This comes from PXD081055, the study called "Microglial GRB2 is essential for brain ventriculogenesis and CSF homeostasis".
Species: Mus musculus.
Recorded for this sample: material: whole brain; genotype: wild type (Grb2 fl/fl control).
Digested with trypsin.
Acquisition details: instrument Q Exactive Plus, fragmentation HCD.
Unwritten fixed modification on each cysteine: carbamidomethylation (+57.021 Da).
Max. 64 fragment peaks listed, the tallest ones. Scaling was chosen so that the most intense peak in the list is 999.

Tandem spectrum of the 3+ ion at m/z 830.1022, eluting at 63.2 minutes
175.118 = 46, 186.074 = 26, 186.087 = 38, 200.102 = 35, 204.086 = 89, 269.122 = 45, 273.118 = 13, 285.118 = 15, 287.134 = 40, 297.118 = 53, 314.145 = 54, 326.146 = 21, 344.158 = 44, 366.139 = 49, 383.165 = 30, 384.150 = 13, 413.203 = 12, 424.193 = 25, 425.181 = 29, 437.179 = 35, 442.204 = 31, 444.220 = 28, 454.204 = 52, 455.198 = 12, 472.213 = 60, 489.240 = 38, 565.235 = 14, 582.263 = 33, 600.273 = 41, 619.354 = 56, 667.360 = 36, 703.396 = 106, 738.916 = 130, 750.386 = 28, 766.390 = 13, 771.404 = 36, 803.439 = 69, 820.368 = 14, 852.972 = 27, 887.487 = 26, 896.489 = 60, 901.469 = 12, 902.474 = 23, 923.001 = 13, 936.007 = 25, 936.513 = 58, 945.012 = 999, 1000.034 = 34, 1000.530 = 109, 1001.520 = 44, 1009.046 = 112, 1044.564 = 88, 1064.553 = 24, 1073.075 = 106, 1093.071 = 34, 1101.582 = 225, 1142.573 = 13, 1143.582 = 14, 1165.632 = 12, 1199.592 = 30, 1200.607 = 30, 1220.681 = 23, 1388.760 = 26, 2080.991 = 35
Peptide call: SAQGGAQPSVEAPAPPRPTATQLTR
Confidence: confident
Chemical formula: C105H174N34O36
Matched intensity: 79%
Bonds covered: 13 of 24
Protein match: Mitochondrial glutamate carrier 1 (Slc25a22, Q9D6M3)
Residues: 151-175
Taxon: Mus musculus
Cleavage: one end was not made by the enzyme
Residues the ladder does not order: S1-Q3, P13-A14, P15-R17, P18-T24
Identified fragments:
ion	m/z
y1	175.118
int(QG)	186.087
int(AQ)	200.102
b3-H2O	269.122
b3	287.134
int(AQGG)	314.145
b4-H2O	326.146
b4	344.158
b5-H2O	383.165
b5-NH3	384.150
int(PSVE)	413.203
a6	444.220
b6-H2O	454.204
b6	472.213
b7-H2O	582.263
b7	600.273
y11^2+	619.354
y13^2+	703.396
y14^2+	738.916
y15^2+	803.439
y16^2+	852.972
y8	887.487
y17^2+	896.489
y18-H2O^2+	936.007
y18-NH3^2+	936.513
y18^2+	945.012
y19-H2O^2+	1000.034
y19-NH3^2+	1000.530
y19^2+	1009.046
y20^2+	1044.564
y21-NH3^2+	1064.553
y21^2+	1073.075
y22-NH3^2+	1093.071
y22^2+	1101.582
y11-NH3	1220.681
y13-NH3	1388.760